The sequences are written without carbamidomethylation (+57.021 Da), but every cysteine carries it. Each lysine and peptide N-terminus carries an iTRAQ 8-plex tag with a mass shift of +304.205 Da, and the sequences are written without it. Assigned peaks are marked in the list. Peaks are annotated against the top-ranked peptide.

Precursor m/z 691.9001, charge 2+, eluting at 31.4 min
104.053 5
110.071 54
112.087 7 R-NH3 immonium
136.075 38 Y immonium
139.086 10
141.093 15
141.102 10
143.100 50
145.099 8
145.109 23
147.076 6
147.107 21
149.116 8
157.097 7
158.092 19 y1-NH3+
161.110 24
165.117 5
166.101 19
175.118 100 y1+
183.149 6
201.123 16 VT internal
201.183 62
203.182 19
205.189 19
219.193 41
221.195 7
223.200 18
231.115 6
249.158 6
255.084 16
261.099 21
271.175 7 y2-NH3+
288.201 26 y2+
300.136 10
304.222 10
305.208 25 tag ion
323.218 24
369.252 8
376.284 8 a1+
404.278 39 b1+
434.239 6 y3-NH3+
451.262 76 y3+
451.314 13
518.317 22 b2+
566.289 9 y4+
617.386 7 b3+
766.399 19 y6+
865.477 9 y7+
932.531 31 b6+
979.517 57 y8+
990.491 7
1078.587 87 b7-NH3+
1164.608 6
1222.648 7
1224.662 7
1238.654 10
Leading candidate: VNVTVDYIR
Match probability: 99%
Not ruled out: none in contention
Theoretical neutral mass: 1381.7872 Da
Precursor error: -1.1 ppm
Matched intensity: 51%
Bonds covered: 7 of 8
Neutral mass: 1381.786 Da

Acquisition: The peptides result from digestion with trypsin. Data acquired on Q Exactive.